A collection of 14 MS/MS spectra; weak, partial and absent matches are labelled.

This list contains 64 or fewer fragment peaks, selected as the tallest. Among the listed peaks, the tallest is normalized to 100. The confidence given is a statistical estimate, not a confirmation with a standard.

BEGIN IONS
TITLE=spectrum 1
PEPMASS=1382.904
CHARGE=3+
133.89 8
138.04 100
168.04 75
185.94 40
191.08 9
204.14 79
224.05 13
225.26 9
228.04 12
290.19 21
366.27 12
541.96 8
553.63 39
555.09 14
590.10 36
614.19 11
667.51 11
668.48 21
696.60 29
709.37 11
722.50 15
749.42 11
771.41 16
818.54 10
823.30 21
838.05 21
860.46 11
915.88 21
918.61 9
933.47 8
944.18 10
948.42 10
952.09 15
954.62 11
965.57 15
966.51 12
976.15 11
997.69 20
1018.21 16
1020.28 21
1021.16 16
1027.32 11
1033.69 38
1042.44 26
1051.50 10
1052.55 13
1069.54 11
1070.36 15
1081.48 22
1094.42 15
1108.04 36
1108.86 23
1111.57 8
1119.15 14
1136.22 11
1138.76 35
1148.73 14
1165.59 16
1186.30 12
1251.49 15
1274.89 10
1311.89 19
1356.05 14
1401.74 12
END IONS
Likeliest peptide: no confident match
Measured neutral mass: 4145.690 Da

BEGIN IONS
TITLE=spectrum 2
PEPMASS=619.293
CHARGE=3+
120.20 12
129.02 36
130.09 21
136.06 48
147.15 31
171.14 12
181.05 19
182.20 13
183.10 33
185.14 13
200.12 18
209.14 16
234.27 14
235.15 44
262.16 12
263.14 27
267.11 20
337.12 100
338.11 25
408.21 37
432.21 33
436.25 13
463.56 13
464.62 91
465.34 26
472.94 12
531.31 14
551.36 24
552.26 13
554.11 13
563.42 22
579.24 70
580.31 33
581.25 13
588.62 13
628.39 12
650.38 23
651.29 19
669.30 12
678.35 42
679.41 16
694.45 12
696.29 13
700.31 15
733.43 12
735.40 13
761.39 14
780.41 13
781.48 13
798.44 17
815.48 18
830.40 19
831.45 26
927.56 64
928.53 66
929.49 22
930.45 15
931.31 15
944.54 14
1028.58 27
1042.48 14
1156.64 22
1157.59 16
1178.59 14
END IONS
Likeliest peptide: RGFAFVTFDDHDSVDK
How sure: 0.90
Modifications: none; Measured neutral mass: 1854.857 Da
Peak identities:
b5 or b10++: 579.24
b6: 678.35
y7++: 408.21
a1 or y1-H2O: 129.02
b4: 432.21
y1: 147.15
a5: 551.36
a6: 650.38
y5: 563.42
b10: 1156.64
b3++ or y3++: 181.05
y7: 815.48
b6 isotope: 679.41
b10 isotope: 1157.59
y6: 700.31
b7-H2O: 761.39
y10: 1178.59
immonium F: 120.20
y2: 262.16

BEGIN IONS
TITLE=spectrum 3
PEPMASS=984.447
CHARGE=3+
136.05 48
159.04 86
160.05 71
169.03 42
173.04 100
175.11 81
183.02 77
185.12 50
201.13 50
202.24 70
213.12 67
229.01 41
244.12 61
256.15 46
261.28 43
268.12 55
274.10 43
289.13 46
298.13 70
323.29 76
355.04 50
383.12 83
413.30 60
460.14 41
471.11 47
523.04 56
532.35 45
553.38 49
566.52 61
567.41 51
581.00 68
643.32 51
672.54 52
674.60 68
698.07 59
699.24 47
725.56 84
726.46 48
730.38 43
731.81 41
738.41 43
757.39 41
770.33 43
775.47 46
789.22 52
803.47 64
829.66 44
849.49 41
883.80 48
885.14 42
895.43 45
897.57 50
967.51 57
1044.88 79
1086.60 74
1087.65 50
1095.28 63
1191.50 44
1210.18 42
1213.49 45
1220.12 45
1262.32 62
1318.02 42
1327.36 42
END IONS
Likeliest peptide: IVKGSY[Phospho]IT[Phospho]PNAEETIGNVS[Phospho]HAKNVK[Acetyl]
How sure: 0.10
Other possibilities: IVK[Acetyl]GSY[Phospho]ITPNAEET[Phospho]IGNVS[Phospho]HAKNVK [0.10]; [Acetyl]-IVKGSY[Phospho]IT[Phospho]PNAEETIGNVS[Phospho]HAKNVK [0.10]; IVK[Acetyl]GSY[Phospho]IT[Phospho]PNAEETIGNVS[Phospho]HAKNVK [0.05]
Positional isomers that this scan does not fully resolve.
Measured neutral mass: 2950.319 Da
Peak identities, assuming the first:
b2: 213.12
a2: 185.12
y6: 738.41

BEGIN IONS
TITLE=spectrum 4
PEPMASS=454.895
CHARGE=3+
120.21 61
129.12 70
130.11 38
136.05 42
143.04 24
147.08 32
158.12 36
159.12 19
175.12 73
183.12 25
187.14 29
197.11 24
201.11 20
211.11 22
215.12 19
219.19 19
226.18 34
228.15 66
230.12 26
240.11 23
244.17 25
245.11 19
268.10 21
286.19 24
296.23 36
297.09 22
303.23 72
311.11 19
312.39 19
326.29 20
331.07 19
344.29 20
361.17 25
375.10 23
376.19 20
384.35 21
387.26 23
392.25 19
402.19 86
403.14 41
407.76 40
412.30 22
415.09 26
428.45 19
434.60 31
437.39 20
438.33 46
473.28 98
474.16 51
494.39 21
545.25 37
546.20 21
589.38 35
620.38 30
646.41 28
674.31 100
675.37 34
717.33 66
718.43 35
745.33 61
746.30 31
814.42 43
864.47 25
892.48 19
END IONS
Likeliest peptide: no reliable match
Measured neutral mass: 1361.663 Da

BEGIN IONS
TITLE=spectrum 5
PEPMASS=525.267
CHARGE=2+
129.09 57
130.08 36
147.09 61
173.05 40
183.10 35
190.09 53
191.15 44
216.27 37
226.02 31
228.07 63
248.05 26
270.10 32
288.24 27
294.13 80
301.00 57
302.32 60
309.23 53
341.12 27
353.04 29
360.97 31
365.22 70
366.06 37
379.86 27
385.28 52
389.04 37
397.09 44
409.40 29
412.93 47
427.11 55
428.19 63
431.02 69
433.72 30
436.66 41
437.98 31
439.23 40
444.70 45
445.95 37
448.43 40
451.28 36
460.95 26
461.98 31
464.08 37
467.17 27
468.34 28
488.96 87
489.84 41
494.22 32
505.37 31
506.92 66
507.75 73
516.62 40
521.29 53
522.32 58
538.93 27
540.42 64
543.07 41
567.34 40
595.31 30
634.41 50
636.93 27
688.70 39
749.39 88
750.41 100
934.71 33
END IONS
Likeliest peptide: LGTGHFAAM[Oxidation]K isolated at M+1
How sure: 0.99
Modifications: oxidation on M9; Measured neutral mass: 1048.519 Da (M+1 peak)
Peak identities:
y2: 294.13
y3: 365.22
y1: 147.09
y1-H2O: 129.09
b6-H2O: 595.31
y9++: 468.34

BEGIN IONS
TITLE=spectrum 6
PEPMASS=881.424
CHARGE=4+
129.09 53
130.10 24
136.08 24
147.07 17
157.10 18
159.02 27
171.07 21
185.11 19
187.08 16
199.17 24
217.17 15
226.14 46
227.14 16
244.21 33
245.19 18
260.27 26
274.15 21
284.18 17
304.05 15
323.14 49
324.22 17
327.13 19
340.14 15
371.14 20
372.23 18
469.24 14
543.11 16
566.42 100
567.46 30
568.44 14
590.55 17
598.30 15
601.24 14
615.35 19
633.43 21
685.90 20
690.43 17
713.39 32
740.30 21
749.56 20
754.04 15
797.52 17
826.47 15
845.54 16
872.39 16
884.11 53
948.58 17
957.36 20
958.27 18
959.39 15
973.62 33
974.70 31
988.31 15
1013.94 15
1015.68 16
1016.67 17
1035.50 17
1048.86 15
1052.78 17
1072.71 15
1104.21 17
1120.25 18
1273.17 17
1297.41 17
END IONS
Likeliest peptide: no reliable match
Measured neutral mass: 3521.667 Da

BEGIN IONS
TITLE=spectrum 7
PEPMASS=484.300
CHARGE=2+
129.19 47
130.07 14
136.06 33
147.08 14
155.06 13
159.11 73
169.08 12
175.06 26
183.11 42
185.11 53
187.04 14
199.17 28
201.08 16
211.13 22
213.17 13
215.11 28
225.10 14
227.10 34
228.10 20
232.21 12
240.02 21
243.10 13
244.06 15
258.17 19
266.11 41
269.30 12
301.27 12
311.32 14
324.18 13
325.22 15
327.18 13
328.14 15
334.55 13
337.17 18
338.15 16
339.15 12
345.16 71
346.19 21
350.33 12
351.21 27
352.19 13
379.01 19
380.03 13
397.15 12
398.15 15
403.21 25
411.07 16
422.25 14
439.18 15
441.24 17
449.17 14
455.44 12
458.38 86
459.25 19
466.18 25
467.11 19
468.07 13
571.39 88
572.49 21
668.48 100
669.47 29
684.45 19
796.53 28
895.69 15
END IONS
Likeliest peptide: K[Acetyl]EPLIVAR
How sure: 0.98
Modifications: acetylation on K1; Measured neutral mass: 966.585 Da
Peak identities:
y6: 668.48
y5: 571.39
y4: 458.38
y3: 345.16
y6 isotope: 669.47
y1: 175.06
y5 isotope: 572.49
y4 isotope: 459.25
y3-H2O: 327.18
b3: 397.15

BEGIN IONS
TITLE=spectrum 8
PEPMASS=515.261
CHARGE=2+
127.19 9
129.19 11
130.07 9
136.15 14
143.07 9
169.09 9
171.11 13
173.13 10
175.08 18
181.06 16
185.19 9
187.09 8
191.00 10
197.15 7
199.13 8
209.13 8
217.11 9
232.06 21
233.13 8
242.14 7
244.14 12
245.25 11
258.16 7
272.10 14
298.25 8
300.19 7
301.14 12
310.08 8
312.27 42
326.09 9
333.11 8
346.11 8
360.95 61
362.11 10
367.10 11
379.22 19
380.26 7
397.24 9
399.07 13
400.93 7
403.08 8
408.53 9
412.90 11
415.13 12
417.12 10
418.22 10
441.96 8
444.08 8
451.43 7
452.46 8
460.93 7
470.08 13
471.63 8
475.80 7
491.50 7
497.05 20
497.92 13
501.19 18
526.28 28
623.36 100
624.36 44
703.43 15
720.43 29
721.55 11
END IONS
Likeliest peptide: [Ammonia-loss]-QPTPPFFGR
How sure: 0.99
Modifications: ammonia loss on the N-terminus; Measured neutral mass: 1028.507 Da
Peak identities:
y5: 623.36
y6++: 360.95
y5 isotope: 624.36
y5++: 312.27
y6: 720.43
y4: 526.28
y2: 232.06
y3: 379.22
y1: 175.08
a2: 181.06
y6 isotope: 721.55
b2-H2O: 191.00
b3: 310.08
b2: 209.13
y3 isotope: 380.26

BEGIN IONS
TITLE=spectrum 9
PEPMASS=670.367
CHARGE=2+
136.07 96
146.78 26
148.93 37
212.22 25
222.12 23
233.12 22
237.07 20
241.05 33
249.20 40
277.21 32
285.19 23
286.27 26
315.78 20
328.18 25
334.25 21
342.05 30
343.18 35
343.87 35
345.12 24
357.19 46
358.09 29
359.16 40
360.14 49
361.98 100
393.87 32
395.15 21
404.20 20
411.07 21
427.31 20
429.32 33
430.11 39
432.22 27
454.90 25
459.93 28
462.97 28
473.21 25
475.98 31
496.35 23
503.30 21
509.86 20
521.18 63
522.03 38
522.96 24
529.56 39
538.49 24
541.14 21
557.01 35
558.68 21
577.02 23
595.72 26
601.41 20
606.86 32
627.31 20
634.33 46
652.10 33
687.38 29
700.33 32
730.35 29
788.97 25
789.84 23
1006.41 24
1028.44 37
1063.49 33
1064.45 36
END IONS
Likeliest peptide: FEGSLM[Oxidation]TKAIVK
How sure: 0.98
Modifications: oxidation on M6; Measured neutral mass: 1338.719 Da
Peak identities:
y3: 359.16
a2: 249.20
y4: 430.11
y10: 1063.49
b2: 277.21
y1: 146.78
y9: 1006.41
b3: 334.25

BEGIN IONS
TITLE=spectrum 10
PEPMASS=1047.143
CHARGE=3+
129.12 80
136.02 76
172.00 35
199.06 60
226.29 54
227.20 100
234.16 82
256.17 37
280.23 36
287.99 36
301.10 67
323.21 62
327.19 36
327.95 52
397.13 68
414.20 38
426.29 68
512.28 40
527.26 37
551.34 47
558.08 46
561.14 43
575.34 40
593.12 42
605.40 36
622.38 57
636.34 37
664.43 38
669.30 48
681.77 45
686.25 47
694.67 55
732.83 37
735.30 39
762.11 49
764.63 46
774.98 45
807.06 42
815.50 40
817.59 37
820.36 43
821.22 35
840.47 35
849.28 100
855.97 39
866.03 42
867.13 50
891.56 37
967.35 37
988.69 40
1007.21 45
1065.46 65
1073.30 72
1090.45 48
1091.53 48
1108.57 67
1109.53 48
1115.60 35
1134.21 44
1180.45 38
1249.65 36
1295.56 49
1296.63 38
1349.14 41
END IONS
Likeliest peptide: unknown
Measured neutral mass: 3138.407 Da

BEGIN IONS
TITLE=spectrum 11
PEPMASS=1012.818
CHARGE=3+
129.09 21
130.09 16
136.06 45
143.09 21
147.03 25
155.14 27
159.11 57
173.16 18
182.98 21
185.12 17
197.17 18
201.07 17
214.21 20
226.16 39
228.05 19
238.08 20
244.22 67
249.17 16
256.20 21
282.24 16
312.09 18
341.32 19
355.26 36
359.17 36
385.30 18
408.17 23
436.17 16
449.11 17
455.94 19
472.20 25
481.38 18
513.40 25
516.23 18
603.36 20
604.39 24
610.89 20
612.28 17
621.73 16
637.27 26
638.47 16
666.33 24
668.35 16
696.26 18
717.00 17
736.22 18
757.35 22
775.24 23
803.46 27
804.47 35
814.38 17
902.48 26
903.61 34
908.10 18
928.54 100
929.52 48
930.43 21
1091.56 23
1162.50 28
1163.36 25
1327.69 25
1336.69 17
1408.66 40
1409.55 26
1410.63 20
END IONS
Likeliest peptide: unidentified
Measured neutral mass: 3035.432 Da

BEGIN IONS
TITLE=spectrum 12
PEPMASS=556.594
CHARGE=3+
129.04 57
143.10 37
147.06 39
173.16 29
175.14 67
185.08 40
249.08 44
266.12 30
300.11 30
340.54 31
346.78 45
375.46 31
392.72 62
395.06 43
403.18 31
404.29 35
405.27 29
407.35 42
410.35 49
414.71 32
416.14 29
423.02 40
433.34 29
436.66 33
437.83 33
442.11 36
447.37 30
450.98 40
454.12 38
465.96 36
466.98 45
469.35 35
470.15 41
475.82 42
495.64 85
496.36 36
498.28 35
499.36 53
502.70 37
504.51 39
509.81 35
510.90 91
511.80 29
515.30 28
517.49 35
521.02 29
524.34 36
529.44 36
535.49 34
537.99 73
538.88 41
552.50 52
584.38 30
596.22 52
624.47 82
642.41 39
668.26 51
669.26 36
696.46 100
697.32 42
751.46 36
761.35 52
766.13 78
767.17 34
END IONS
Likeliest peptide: M[Oxidation]EGSGSLGLEESGSRR
How sure: 0.99
Modifications: oxidation on M1; Measured neutral mass: 1666.760 Da
Peak identities:
y14++: 696.46
y12++: 624.47
y1: 175.14
y10++: 552.50
a2: 249.08
b9-H2O++ or b9-NH3++: 416.14

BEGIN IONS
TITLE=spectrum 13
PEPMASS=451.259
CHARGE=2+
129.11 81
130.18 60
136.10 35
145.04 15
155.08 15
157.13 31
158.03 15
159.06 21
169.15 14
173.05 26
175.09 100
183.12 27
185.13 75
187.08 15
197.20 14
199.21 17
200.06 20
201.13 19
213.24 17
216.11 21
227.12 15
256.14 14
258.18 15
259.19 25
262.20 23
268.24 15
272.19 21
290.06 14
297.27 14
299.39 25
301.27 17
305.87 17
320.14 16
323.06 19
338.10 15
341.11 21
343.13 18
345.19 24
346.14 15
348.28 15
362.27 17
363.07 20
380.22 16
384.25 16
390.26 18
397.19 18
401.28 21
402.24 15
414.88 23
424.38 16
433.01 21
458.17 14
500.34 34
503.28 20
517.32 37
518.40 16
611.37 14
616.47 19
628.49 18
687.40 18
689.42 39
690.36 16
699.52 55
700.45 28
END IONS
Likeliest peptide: not identified
Measured neutral mass: 900.503 Da

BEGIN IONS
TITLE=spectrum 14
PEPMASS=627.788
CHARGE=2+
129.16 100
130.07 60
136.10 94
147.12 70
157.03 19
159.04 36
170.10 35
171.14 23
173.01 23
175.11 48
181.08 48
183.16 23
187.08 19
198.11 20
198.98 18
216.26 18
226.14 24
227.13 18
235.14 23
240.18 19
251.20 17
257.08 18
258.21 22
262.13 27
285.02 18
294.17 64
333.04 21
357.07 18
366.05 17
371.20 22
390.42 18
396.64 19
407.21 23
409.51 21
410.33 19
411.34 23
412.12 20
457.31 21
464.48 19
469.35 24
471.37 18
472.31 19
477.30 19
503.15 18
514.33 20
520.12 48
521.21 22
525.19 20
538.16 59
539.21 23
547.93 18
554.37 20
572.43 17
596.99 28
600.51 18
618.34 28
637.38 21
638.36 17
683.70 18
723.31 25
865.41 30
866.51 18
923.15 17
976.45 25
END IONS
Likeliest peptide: NM[Oxidation]QEVVEDFK
How sure: 0.99
Modifications: oxidation on M2; Measured neutral mass: 1253.561 Da
Peak identities:
y1-H2O: 129.16
y1: 147.12
y2: 294.17
y4: 538.16
y7: 865.41
b5: 618.34
b2: 262.13
y8-NH3: 976.45
y4 isotope: 539.21
y5: 637.38
y7 isotope: 866.51

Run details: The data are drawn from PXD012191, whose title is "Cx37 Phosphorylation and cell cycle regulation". Source species: Mus musculus. The peptides were measured on Orbitrap Fusion Lumos. Fragment tolerance: 0.5 m/z.